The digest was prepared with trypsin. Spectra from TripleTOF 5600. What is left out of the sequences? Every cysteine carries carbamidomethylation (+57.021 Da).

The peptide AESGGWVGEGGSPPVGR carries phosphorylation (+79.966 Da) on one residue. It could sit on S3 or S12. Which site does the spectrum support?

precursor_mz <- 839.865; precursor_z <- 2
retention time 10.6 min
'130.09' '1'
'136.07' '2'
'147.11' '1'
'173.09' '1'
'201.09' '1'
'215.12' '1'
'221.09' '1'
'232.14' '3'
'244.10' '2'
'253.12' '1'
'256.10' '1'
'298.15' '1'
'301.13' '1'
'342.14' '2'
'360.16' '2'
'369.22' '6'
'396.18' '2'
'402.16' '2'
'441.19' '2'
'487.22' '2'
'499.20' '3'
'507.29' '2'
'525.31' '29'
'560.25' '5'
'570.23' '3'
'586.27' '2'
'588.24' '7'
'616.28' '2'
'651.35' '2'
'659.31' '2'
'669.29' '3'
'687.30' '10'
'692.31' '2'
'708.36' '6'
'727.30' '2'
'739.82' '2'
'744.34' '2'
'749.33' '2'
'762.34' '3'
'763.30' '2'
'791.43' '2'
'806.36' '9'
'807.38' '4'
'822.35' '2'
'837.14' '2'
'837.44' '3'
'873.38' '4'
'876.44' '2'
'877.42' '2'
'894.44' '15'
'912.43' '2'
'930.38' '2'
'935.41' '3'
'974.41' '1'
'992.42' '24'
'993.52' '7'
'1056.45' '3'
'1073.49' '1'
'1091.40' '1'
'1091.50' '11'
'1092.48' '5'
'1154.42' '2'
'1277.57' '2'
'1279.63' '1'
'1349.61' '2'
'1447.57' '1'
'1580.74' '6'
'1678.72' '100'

b7 at 687.30, y10 at 992.42 and y11 at 1091.50 will fit S12 but will not fit S3. It sits on S12: AESGGWVGEGGS(ph)PPVGR.

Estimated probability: 99%
Annotation:
- 232.14: y2
- 525.31: y5
- 692.31: y6
- 749.33: y7
- 806.36: y8
- 935.41: y9
- 992.42: y10
- 1091.50: y11
- 1277.57: y12
- 739.82: y15^2
- 402.16: b5
- 588.24: b6
- 687.30: b7
- 744.34: b8
- 873.38: b9
- 930.38: b10
- 1154.42: b12
- 1447.57: b15
- 651.35: y7-H3PO4
- 708.36: y8-H3PO4
- 837.44: y9-H3PO4
- 894.44: y10-H3PO4
- 974.41: y10-H2O
- 993.52: y11-H3PO4
- 1073.49: y11-H2O
- 570.23: b6-H2O
- 669.29: b7-H2O
- 1056.45: b12-H3PO4
- 1349.61: b15-H3PO4
- 173.09: a2
- 560.25: a6
- 659.31: a7
- 1678.72: parent
- 301.13: int. GGW